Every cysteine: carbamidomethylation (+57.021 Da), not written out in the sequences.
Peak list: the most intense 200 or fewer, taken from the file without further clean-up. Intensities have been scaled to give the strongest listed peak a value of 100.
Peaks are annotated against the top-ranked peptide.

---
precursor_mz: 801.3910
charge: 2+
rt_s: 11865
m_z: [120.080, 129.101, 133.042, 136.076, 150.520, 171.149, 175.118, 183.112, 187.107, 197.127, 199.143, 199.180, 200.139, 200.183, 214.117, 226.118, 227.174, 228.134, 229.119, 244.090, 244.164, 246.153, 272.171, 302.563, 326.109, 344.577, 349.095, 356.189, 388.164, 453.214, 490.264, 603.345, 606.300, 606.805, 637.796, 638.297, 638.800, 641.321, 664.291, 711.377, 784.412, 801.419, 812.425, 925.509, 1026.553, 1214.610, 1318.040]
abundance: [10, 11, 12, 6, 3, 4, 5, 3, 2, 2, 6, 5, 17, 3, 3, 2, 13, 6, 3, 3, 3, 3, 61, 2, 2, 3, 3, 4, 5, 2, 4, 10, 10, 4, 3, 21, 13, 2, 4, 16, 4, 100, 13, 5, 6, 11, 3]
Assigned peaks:
m/z 175.118: y1
m/z 272.171: y2
m/z 711.377: y6
m/z 812.425: y7
m/z 925.509: y8
m/z 1026.553: y9
m/z 1214.610: y11
m/z 228.134: b2
m/z 388.164: b3
m/z 200.139: a2
m/z 133.042: Imm-C(cam)
Peptide: NLCGMTITPINDPR
Certainty: 0.99
Other contenders: none in contention
Mods: only the fixed ones
Monoisotopic mass: 1600.7701 Da
Cleavages seen: 8 of 13
Observed mass: 1600.767 Da
Order not shown by the fragments: N1-L2, G4-M5, P9-D12

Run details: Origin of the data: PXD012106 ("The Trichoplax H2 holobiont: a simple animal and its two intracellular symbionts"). Sample species: Trichoplax sp. H2. The sample: material: whole animals. The sample was digested using trypsin. Spectra were acquired by HCD fragmentation; the instrument was Q Exactive.